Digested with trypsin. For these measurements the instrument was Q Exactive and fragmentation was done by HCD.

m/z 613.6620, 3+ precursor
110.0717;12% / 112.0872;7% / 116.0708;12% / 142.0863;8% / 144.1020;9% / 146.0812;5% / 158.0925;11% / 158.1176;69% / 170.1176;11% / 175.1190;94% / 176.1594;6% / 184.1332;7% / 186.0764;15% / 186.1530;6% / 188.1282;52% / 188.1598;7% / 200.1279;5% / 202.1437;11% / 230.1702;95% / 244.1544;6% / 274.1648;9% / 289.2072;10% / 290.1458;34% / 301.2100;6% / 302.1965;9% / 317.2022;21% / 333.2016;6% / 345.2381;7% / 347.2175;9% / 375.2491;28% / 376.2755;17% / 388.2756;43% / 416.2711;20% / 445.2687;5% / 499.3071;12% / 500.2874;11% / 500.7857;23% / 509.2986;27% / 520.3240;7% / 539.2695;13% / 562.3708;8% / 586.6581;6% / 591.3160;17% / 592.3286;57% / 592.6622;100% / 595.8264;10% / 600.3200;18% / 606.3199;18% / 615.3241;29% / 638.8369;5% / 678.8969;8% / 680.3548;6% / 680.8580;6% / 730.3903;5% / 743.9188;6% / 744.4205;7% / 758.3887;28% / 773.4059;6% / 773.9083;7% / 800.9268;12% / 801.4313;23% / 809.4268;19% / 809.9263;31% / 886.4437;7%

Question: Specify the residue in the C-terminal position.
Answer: Arginine, written R.

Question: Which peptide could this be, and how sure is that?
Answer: [+229.1629]-SVM[+15.9949]SGDQLK[+229.1629]EDR, near certain, 99%

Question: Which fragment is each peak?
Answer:
mz,ion
112.09,imm(R-NH3)
158.09,y1-NH3
175.12,y1
230.17,whole tag
289.21,a1
290.15,y2
317.20,b1
388.28,a2
416.27,b2
445.27,y5(2+)
499.31,b3-CH4SO
500.29,y6-H2O(2+)
500.79,y6-NH3(2+)
509.30,y6(2+)
592.33,parent-CH4SO(3+)
592.66,parent-CH4SO(3+) iso1
638.84,y9(2+)
758.39,b6-CH4SO
886.44,b7-CH4SO

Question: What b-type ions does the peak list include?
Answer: b1 and b2.

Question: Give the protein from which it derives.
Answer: GTPase-activating protein and VPS9 domain-containing protein 1 (Gapvd1, Q6PAR5), residues 423 to 434.